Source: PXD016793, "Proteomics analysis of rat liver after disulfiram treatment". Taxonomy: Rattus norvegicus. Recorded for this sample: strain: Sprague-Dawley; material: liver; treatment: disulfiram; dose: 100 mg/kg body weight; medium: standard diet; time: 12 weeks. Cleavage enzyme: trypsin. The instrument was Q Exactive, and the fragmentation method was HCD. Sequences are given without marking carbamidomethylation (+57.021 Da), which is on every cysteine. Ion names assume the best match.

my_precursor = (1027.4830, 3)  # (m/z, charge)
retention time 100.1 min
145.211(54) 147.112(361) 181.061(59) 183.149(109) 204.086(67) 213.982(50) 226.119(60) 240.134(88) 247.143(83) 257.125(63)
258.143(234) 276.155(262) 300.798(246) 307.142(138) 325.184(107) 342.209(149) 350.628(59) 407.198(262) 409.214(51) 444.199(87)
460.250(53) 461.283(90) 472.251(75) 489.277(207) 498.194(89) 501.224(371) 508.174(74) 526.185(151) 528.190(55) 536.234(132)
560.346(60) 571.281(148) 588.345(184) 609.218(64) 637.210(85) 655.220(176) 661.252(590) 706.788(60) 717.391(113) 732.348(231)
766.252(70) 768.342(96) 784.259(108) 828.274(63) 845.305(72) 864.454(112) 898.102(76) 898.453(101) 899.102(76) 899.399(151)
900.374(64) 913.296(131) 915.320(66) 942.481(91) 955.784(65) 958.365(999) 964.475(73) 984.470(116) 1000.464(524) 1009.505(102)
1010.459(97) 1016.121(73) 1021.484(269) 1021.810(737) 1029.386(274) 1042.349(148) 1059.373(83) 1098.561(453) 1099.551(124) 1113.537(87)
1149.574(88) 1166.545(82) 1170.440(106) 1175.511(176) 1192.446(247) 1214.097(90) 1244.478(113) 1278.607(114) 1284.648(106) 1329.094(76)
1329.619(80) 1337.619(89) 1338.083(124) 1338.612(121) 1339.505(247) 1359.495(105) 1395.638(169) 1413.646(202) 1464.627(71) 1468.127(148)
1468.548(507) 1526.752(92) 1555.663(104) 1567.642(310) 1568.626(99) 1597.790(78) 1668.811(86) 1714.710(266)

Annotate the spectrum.
y1 (147.112); y2 (276.155); y3 (407.198); y4 (536.234); y6 (732.348); y8 (942.481); y11 (1284.648); y13 (1526.752); y14 (1597.790); b5 (526.185); b6 (655.220); b7 (784.259); b8 (913.296); b9 (1042.349); b10 (1170.440); b12^2 (706.788); b24^2 (1337.619); y2-H2O (258.143); y24-NH3^2 (1395.638); b5-H2O (508.174); b6-H2O (637.210); b7-H2O (766.252); b21-NH3^2 (1166.545); b24-NH3^2 (1329.094); parent-H2O^3 (1021.484); parent-NH3^3 (1021.810)

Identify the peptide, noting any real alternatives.
ESGDHEEEEKEIAALEGERPLPVEMEK
Posterior probability: 0.99

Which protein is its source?
Hepatoma-derived growth factor (Hdgf, Q8VHK7), residues 171 to 197.

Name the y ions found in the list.
y1, y2, y3, y4, y6, y8, y11, y13 and y14.

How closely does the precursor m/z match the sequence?
Theory gives m/z 1027.4837; the error is then -0.7 ppm.